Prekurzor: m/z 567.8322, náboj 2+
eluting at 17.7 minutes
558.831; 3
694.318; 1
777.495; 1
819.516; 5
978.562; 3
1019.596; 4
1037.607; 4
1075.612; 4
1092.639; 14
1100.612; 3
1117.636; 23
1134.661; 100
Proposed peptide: RPRRPREAP, 90%
Chemical formula: C47H83N21O12
Theoretical neutral mass: 1133.6530 Da
Precursor mass error: -2.8 ppm
Share of listed intensity explained: 70%
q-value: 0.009
Organism: Homo sapiens
Observed mass: 1133.650 Da
Order taken from the database: P2-R6, E7-A8
Peaks accounted for: 1134.66 is precursor | 819.52 is b6 | 1019.60 is b8 | 978.56 is y8 | 558.83 is precursor-H2O^2

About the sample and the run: Sample organism: Homo sapiens. Recorded for this sample: strain: C1R.B*07:02; material: B-lymphoblastoid cells; genotype: transfected with HLA-B*07:02; treatment: uninfected; extract: HLA class I peptides immunopurified with W6/32 antibody; fraction: pool 5. The peptides under study were measured in the absence of a protease digestion step. Recorded on Q Exactive.